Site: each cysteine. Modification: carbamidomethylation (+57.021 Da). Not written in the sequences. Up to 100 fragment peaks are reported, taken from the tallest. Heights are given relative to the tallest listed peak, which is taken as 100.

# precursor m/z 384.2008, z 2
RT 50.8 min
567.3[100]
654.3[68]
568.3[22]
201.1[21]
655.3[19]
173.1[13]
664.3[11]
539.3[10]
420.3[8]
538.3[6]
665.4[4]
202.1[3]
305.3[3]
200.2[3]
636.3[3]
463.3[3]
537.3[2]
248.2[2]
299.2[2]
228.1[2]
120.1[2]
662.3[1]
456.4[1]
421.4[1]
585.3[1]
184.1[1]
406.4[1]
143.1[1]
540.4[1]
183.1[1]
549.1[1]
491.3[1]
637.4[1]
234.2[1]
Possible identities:
* ISFDASK [almost certain]
Monoisotopic mass: 766.3861 Da
Precursor error: +1.2 ppm
Matched intensity: 82%
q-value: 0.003
Precursor neutral mass: 766.387 Da
Order not shown by the fragments: S6-K7
Marked peaks: y5+ at 567.3; y6+ at 654.3; y5+ iso1 at 568.3; b2+ at 201.1; y6+ iso1 at 655.3; a2+ at 173.1; y4+ at 420.3; y3+ at 305.3; y6-H2O+ at 636.3; b4+ at 463.3; y4+ iso1 at 421.4; y6-H2O+ iso1 at 637.4; y2+ at 234.2

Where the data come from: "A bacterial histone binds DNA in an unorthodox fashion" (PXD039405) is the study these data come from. Enzymatic digestion was performed using trypsin. Precursor fragmentation: CID. Low-resolution MS/MS; allow 0.5 m/z on fragment masses.